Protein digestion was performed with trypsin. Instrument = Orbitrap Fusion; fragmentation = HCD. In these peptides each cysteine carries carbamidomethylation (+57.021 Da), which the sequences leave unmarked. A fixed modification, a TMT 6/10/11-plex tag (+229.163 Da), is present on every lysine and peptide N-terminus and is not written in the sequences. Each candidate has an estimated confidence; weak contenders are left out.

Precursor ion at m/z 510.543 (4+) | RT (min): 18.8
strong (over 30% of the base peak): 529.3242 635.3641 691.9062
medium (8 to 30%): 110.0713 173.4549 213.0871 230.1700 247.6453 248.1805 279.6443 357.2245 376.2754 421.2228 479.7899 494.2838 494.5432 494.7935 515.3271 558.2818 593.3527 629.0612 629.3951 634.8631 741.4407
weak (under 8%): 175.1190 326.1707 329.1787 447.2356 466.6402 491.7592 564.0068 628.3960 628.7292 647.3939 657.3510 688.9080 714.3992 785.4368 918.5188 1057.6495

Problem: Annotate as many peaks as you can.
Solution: 110.0713: imm H, 175.1190: y1, 213.0871: int(PD), 230.1700: tag ion, 247.6453: y4-CH4SO 2+, 279.6443: y4 2+, 326.1707: int(PDL), 329.1787: y5 2+, 357.2245: y3-CH4SO, 421.2228: y3, 479.7899: b5 2+, 491.7592: y8 2+, 494.2838: y4-CH4SO, 494.5432: prec-CH4SO 4+, 494.7935: prec-CH4SO 4+ isotope, 529.3242: b6 2+, 558.2818: y4, 593.3527: y5-CH4SO, 635.3641: b8 2+, 657.3510: y5, 691.9062: b9 2+, 741.4407: b10 2+, 918.5188: y8-CH4SO, 1057.6495: b6

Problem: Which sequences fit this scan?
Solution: KQGEGVPDLVHVM(ox)R (0.99)